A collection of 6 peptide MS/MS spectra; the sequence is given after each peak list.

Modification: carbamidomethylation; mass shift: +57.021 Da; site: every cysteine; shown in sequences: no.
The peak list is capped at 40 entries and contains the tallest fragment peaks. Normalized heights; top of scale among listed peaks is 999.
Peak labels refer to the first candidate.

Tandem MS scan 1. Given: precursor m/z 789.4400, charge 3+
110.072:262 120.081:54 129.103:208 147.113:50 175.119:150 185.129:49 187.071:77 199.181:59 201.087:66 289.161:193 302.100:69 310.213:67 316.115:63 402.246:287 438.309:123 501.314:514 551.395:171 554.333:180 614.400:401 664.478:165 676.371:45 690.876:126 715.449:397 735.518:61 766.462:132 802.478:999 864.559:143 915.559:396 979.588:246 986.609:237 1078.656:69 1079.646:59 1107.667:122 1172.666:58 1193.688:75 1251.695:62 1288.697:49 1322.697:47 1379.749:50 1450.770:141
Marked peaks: y1 at 175.119; y2 at 289.161; y3 at 402.246; y4 at 501.314; y5 at 614.400; y6 at 715.449; y7 at 802.478; y8 at 915.559; y9 at 986.609; y11 at 1172.666; y19+++ at 676.371; b4 at 438.309; b5 at 551.395; b6 at 664.478; b7 at 735.518; b8 at 864.559; b9 at 979.588; b10 at 1078.656; b11 at 1193.688; b13 at 1379.749; b14 at 1450.770; internal IA at 185.129; internal GE at 187.071; internal AE at 201.087; internal DGE at 302.100; internal PLV at 310.213; internal AED at 316.115
Peptide call: KPLVIIAEDVDGEALSTLVLNR via the M+1 peak
Posterior probability: 0.90
Taxon: Homo sapiens
Precursor neutral mass: 2365.298 Da (M+1 peak)

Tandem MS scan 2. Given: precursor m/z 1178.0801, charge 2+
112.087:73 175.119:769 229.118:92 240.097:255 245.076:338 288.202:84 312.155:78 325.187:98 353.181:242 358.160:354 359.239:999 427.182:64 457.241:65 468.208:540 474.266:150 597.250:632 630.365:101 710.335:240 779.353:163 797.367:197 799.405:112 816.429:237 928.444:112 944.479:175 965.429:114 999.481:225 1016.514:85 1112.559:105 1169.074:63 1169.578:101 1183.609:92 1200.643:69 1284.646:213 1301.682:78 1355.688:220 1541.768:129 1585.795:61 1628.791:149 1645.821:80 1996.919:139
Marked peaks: y1 at 175.119; y2 at 288.202; y3 at 359.239; y4 at 474.266; y5 at 630.365; y7 at 816.429; y9 at 1016.514; y12 at 1301.682; y15 at 1645.821; y17++ at 944.479; b2 at 240.097; b3 at 353.181; b4 at 468.208; b5 at 597.250; b6 at 710.335; b7 at 797.367; b18 at 1996.919; y4-NH3 at 457.241; y7-NH3 at 799.405; y8-NH3 at 928.444; y9-NH3 at 999.481; y10-NH3 at 1112.559; y11-NH3 at 1183.609; y12-NH3 at 1284.646; y13-NH3 at 1355.688; y14-NH3 at 1541.768; y15-NH3 at 1628.791; b7-H2O at 779.353; b8-H2O at 965.429; a3 at 325.187; precursor-H2O++ at 1169.074; internal LD at 229.118; internal DE at 245.076; internal LDE at 358.160; imm(R-NH3) at 112.087; precursor-H2O++ 13C at 1169.578
Peptide call: (pyro)-QQLDELSWATALAEGERDALR
Posterior probability: 0.99
Taxon: Homo sapiens
Precursor neutral mass: 2354.146 Da

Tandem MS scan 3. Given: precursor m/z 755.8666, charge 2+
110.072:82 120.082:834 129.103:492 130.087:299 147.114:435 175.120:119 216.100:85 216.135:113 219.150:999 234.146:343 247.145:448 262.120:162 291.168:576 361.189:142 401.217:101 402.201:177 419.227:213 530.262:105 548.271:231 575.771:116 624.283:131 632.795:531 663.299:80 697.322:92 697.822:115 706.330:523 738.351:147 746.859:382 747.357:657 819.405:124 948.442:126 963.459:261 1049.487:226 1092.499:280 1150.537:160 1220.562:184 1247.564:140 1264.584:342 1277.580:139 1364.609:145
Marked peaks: y1 at 147.114; y2 at 234.146; y3 at 291.168; y4 at 419.227; y5 at 548.271; y6 at 663.299; y7 at 819.405; y8 at 948.442; y9 at 1049.487; y10 at 1150.537; y10++ at 575.771; y11 at 1264.584; y11++ at 632.795; y12++ at 706.330; b2 at 247.145; b3 at 361.189; b8 at 963.459; b9 at 1092.499; b10 at 1220.562; b11 at 1277.580; b12 at 1364.609; y1-H2O at 129.103; y1-NH3 at 130.087; y2-H2O at 216.135; y4-H2O at 401.217; y4-NH3 at 402.201; y5-H2O at 530.262; y11-NH3 at 1247.564; y11-NH3++ at 624.283; y12-H2O++ at 697.322; y12-NH3++ at 697.822; a2 at 219.150; precursor-H2O++ at 746.859; precursor-NH3++ at 747.357; internal NT at 216.100; internal FN at 262.120; imm(F) at 120.082
Peptide call: VFNTTERDEQGSK
Posterior probability: 0.99
Taxon: Homo sapiens
Precursor neutral mass: 1509.719 Da

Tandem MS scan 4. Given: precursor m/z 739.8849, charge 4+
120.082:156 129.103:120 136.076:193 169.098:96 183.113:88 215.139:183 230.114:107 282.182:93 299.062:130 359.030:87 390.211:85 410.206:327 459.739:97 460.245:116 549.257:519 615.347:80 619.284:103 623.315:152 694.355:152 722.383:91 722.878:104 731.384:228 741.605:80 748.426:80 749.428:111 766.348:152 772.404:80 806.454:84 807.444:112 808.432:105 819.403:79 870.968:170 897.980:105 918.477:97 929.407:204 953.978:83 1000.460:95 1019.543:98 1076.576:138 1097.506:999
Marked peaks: y3 at 390.211; y5 at 619.284; y6 at 766.348; y7 at 929.407; y8 at 1000.460; y9 at 1097.506; y9++ at 549.257; b10 at 1076.576; b14++ at 731.384; b14-H2O++ at 722.383; b14-NH3++ at 722.878; b15-NH3++ at 772.404; a2 at 215.139; internal PA at 169.098; imm(F) at 120.082; imm(Y) at 136.076
Peptide call: EIAEAYLGKTVTNAVVTVPAYFNDSQR
Posterior probability: 0.90
Taxon: Homo sapiens
Precursor neutral mass: 2955.510 Da

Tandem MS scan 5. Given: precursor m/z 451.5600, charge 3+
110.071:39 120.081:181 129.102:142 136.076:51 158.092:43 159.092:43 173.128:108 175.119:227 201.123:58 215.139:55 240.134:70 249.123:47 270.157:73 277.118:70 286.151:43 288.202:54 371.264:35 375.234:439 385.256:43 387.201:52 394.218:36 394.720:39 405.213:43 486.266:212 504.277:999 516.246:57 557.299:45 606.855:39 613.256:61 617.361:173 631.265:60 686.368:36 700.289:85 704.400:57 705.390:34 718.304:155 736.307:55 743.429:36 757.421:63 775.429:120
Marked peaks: y1 at 175.119; y2 at 288.202; y3 at 375.234; y4 at 504.277; y5 at 617.361; b3 at 405.213; b6 at 736.307; y1-NH3 at 158.092; y4-H2O at 486.266; b2-H2O at 240.134; b3-H2O at 387.201; b4-H2O at 516.246; b5-H2O at 631.265; b6-H2O at 718.304; internal SI-CO at 173.128; internal SI at 201.123; internal FE-CO at 249.123; internal FE at 277.118; imm(F) at 120.081
Peptide call: EKFEN(deam)SIESLR
Posterior probability: 0.99
Taxon: Homo sapiens
Precursor neutral mass: 1351.658 Da

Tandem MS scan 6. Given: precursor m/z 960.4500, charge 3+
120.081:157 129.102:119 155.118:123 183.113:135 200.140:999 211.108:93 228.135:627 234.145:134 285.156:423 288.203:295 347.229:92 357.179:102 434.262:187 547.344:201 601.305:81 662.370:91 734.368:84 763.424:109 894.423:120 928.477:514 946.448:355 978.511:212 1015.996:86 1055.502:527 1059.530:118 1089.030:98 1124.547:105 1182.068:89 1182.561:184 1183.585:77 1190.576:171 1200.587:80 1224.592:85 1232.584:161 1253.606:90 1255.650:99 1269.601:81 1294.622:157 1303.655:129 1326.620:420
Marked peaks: y2 at 234.145; y3 at 347.229; y4 at 434.262; y5 at 547.344; y6 at 662.370; y7 at 763.424; y9 at 978.511; y11 at 1182.561; y12 at 1269.601; y17++ at 894.423; y20++ at 1089.030; y21++ at 1124.547; y22++ at 1182.068; y23++ at 1232.584; y25++ at 1326.620; b2 at 228.135; b3 at 285.156; y1-H2O at 129.102; y23-CH4SO++ at 1200.587; y25-CH4SO++ at 1294.622; b2-NH3 at 211.108; a2 at 200.140; imm(F) at 120.081
Peptide call: NLGMTDAFELGKADFSGM(ox)SQTDLSLSK
Posterior probability: 0.90
Taxon: Homo sapiens
Precursor neutral mass: 2878.328 Da
Likely co-fragmented peptide: ELNM(ox)IIMLPDETTDLR (2+), giving y2 at 288.203; b3 at 357.179; y6 at 734.368; y8 at 946.448; y9 at 1059.530; y10 at 1190.576; y11 at 1303.655

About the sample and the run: The sample is from Homo sapiens. The peptides come from proteins digested with trypsin. The experiment used HCD for fragmentation.